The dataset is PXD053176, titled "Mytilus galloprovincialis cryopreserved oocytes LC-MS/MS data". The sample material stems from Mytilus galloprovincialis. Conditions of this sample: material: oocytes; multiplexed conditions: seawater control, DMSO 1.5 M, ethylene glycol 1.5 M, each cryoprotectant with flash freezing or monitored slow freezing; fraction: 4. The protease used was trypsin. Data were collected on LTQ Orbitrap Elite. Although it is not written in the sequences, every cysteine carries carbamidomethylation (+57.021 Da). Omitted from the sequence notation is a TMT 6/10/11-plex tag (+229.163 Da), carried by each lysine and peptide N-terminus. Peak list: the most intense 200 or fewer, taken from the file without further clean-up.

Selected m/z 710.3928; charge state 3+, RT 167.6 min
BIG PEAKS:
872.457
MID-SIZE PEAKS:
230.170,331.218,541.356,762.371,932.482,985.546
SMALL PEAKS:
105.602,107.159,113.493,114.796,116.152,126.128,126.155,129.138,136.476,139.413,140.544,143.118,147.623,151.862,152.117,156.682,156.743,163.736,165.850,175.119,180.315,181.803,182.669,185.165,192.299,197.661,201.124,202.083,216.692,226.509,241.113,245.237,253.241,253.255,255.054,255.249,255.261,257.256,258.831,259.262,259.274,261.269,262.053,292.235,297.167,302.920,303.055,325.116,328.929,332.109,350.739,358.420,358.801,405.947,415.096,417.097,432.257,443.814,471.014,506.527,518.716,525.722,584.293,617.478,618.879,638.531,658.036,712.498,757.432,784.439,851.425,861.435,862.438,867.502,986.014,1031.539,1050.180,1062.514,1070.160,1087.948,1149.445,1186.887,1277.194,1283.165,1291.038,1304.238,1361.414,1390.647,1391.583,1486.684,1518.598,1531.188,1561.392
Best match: TPITDDIIVAVSNEGSLR
How sure: 99%
Alternative assignments: none
Mods: only the fixed ones
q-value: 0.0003
Protein: Vitellogenin domain-containing protein (MGAL_10B060088, A0A8B6F476)
Location: 3356-3373
Organism: Mytilus galloprovincialis
Observed mass: 2128.157 Da
Residues whose order the peaks leave open: P2-I3, T4-D5, A10-V11, S12-E14, G15-L17
Fragment ions: 126.128 reporter ion | 129.138 reporter ion | 175.119 y1 | 230.170 intact tag | 331.218 b1 | 332.109 internal TDD | 432.257 y4 | 541.356 b3 | 757.432 b5 | 762.371 y7 | 872.457 b6 | 932.482 y9 | 985.546 b7 | 1031.539 y10